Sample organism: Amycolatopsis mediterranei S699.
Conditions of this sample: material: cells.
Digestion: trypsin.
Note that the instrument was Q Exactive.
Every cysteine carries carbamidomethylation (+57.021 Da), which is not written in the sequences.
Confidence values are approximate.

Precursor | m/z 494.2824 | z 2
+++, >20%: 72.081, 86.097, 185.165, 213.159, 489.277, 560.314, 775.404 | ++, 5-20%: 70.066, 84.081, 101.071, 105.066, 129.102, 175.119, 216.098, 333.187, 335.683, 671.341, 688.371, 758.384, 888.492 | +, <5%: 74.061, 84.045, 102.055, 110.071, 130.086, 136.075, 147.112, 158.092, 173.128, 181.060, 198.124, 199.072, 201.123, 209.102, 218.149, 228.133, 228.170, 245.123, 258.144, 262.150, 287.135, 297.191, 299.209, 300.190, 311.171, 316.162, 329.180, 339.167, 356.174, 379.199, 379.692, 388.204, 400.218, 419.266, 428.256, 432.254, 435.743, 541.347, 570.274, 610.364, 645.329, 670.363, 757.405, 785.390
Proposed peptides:
* VLSQAGVASR: 0.99
Chemical formula: C41H74N14O14; Calculated monoisotopic mass: 986.5509 Da; Mass error: -0.7 ppm; Matched intensity: 86%; Cleavages seen: 9 of 9; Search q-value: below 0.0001; Source protein: Pseudouridine synthase (RAM_30800, A0A9R0P1Q4); Species: Amycolatopsis mediterranei; Residues the ladder does not order: none
Identified fragments: {"imm. V": 72.081, "imm. Q-NH3": 84.045, "imm. L/I": 86.097, "imm. Q": 101.071, "y1-NH3": 158.092, "int LS-CO": 173.128, "y1": 175.119, "a2": 185.165, "int LS": 201.123, "b2": 213.159, "int SQ": 216.098, "int AGV": 228.133, "y2-NH3": 245.123, "int VAS": 258.144, "y2": 262.150, "int SQA": 287.135, "b3": 300.190, "int LSQ-H2O": 311.171, "y3-NH3": 316.162, "int LSQ": 329.180, "y3": 333.187, "y7-H2O 2+": 335.683, "y8-H2O 2+": 379.199, "y8-NH3 2+": 379.692, "y8 2+": 388.204, "int LSQA": 400.218, "y4": 432.254, "y9-H2O 2+": 435.743, "y5": 489.277, "y6": 560.314, "y7-H2O": 670.363, "y7-NH3": 671.341, "y7": 688.371, "y8-NH3": 758.384, "y8": 775.404, "y9": 888.492}